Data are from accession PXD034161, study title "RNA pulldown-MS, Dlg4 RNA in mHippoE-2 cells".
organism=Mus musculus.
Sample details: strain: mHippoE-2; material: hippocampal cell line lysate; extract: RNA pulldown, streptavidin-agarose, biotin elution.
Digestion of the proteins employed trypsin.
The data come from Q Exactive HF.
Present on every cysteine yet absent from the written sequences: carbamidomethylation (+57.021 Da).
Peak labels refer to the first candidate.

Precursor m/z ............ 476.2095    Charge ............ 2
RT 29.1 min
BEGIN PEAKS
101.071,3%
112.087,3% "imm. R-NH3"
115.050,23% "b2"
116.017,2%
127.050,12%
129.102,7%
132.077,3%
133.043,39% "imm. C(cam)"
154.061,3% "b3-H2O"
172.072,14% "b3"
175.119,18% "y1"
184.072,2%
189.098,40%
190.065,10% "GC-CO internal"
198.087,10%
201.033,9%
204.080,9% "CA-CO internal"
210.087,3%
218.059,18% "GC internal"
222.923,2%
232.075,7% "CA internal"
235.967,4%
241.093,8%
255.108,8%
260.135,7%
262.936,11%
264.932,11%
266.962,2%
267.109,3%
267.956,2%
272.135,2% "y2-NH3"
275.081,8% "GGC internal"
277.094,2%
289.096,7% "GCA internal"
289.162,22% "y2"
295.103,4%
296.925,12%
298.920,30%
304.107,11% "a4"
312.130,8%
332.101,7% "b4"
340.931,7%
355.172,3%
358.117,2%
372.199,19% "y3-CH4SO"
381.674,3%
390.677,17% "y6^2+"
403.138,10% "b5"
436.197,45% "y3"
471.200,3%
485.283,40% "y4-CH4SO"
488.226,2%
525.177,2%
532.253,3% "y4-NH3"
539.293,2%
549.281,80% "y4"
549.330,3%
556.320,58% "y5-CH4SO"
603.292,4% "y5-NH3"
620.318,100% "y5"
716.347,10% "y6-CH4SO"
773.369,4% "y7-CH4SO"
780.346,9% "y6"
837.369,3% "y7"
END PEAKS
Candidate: GGGCALM(ox)NR
How sure: 99%
Modified residues: oxidation on M7
Molecular formula: C35H62N14O13S2
Calculated monoisotopic mass: 950.4062 Da
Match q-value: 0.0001
Precursor neutral mass: 950.404 Da